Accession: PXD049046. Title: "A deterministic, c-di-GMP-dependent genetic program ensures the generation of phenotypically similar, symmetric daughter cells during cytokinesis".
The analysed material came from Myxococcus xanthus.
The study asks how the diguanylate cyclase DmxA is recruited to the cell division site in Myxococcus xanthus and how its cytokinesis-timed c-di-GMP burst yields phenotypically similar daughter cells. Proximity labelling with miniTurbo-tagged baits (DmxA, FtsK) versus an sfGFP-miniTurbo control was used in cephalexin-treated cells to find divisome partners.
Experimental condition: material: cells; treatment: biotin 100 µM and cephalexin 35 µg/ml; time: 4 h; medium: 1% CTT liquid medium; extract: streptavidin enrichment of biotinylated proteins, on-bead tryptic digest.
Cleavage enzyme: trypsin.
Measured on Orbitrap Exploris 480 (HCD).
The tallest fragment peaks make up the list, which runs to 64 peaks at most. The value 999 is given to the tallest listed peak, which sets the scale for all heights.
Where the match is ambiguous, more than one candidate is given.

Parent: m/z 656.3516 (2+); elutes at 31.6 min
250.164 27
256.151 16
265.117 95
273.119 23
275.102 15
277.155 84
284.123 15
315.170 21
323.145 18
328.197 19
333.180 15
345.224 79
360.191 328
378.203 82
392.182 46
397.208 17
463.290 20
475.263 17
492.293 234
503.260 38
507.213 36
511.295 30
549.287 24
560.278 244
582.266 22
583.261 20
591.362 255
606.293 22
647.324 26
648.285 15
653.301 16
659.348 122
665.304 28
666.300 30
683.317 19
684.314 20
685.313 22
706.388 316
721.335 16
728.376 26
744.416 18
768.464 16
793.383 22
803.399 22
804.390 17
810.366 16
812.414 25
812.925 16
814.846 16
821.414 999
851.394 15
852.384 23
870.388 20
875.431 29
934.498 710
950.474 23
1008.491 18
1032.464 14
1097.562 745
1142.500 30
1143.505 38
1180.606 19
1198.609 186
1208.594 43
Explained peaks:
345.224 → y3
492.293 → y4
591.362 → y5
706.388 → y6
821.414 → y7
934.498 → y8
1097.562 → y9
549.287 → y9++
1198.609 → y10
378.203 → b3
721.335 → b6
328.197 → y3-NH3
475.263 → y4-NH3
803.399 → y7-H2O
804.390 → y7-NH3
1180.606 → y10-H2O
360.191 → b3-H2O
265.117 → int. TY
277.155 → int. YL
392.182 → int. YLD
Best hit: LTYLDDVFLGR
Match confidence: near certain, 99%
Modified residues: none; Monoisotopic mass: 1310.6871 Da; Matched intensity: 77%; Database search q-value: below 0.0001; Measured neutral mass: 1310.689 Da; Order not fixed by the main ion series: L9-R11
Probable second peptide in the scan: NAHSATTWSGQYVGGAEAR, 3+, precursor 654.97. Ions: b3 323.145, y5 503.260, y6 560.278, b6 582.266, y7 659.348, y9 950.474